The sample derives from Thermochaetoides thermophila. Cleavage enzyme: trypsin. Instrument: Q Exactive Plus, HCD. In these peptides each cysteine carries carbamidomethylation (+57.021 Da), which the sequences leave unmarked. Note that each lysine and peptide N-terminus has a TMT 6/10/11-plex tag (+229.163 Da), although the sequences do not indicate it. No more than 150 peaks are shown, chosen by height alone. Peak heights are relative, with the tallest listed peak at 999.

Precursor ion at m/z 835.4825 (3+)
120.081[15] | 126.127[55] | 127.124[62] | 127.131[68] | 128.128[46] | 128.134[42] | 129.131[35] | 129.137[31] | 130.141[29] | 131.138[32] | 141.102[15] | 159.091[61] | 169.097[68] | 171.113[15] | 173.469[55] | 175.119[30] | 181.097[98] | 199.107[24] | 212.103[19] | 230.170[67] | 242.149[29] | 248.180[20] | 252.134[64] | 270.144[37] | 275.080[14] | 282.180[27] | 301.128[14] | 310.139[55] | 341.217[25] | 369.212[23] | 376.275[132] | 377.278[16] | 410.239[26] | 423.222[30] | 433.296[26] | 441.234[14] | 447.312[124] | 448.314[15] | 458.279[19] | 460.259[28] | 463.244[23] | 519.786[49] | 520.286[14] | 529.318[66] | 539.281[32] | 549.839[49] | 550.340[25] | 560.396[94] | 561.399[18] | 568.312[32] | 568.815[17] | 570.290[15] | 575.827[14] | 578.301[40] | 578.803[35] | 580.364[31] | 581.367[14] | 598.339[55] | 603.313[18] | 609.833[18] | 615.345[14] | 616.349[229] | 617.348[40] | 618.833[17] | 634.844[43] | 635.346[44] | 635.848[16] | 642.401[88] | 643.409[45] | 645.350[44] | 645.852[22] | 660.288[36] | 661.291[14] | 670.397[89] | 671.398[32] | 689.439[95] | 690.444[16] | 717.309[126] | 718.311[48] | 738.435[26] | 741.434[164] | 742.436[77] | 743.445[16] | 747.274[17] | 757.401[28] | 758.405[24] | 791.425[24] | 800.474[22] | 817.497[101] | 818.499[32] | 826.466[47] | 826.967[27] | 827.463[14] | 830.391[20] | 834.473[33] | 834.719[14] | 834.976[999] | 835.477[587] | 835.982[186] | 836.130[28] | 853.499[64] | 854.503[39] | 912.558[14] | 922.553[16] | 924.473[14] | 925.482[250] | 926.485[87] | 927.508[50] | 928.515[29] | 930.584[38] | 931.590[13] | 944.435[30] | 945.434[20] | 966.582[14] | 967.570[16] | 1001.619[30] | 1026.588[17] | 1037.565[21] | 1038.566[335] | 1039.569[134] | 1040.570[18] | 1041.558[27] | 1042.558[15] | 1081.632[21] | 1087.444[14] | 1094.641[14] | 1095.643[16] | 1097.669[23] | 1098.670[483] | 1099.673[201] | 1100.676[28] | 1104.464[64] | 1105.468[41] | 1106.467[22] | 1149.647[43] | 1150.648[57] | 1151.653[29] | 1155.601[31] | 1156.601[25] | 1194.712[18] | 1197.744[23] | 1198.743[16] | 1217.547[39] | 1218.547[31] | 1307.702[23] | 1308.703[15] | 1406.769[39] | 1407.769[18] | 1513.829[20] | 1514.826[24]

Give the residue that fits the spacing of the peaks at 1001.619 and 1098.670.
Difference 97.051, in line with proline (P) (residue mass 97.053).

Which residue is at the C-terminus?
It is lysine (K).

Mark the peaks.
126.127 reporter ion, 127.124 reporter ion, 127.131 reporter ion, 128.128 reporter ion, 128.134 reporter ion, 129.131 reporter ion, 129.137 reporter ion, 130.141 reporter ion, 131.138 reporter ion, 141.102 internal-PA-CO, 169.097 internal-PA, 171.113 internal-AV, 181.097 internal-PT-H2O, 199.107 internal-PT, 230.170 tag ion, 242.149 internal-IQ, 252.134 internal-PTA-H2O, 270.144 internal-PTA, 282.180 internal-PAI, 310.139 internal-PPD, 369.212 internal-LASP, 376.275 y1, 377.278 y1 isotope, 410.239 internal-PAIQ, 423.222 internal-PPDL, 447.312 y2, 448.314 y2 isotope, 458.279 b2, 529.318 b3, 539.281 internal-PAIQE, 549.839 y8++, 550.340 y8++ isotope, 560.396 y3, 561.399 y3 isotope, 598.339 b4-H2O, 616.349 b4, 617.348 b4 isotope, 689.439 y4, 690.444 y4 isotope, 800.474 y5-NH3, 817.497 y5, 818.499 y5 isotope, 835.477 parent+++, 925.482 b7, 926.485 b7 isotope, 930.584 y6, 931.590 y6 isotope, 1001.619 y7, 1038.566 b8, 1039.569 b8 isotope, 1040.570 b8 2nd isotope, 1098.670 y8, 1099.673 y8 isotope, 1100.676 y8 2nd isotope, 1197.744 y9, 1198.743 y9 isotope, 1307.702 b11, 1308.703 b11 isotope, 1406.769 b12, 1407.769 b12 isotope

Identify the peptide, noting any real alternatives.
DLASPPDLPTAVPAIQELAK [0.99]

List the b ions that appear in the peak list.
b2, b3, b4, b7, b8, b11 and b12.

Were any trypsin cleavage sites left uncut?
The peptide contains none.

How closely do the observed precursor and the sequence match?
From the calculated m/z, 835.4841, an error of -1.9 ppm follows.

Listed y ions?
y1, y2, y3, y4, y5, y6, y7, y8 and y9.